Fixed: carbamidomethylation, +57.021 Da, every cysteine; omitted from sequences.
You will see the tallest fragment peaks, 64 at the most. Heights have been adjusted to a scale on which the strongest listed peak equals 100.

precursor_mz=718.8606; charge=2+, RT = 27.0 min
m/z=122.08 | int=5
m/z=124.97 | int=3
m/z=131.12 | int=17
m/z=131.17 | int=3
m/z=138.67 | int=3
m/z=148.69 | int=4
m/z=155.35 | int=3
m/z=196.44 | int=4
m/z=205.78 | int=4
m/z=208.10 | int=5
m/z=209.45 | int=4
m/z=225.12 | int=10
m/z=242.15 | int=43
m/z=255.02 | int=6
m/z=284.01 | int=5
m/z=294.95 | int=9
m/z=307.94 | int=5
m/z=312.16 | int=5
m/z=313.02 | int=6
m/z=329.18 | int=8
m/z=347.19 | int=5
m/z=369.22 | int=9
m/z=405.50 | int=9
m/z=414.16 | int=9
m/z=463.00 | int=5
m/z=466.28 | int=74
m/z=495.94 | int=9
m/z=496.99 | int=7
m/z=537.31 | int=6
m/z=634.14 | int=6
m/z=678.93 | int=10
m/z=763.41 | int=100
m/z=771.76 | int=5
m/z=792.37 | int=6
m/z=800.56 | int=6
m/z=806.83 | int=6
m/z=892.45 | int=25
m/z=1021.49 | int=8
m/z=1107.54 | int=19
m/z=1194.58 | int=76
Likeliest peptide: LQSSQEPEAPPPR selected as M+1 (prob. 0.90)
Modifications: none
Elemental formula: C61H98N18O22
Calculated mass: 1434.7103 Da
Intensity explained: 68%
Bond coverage: 7 of 12
Organism: Homo sapiens
Neutral mass: 1435.707 Da (M+1 peak)
Assigned peaks: 225.12 = b2-NH3, 242.15 = b2, 312.16 = b3-NH3, 329.18 = b3, 369.22 = y3, 466.28 = y4, 537.31 = y5, 763.41 = y7, 892.45 = y8, 1107.54 = y10, 1194.58 = y11

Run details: Taxon: Homo sapiens. Proteolytic enzyme: trypsin. Ion dissociation was performed by HCD.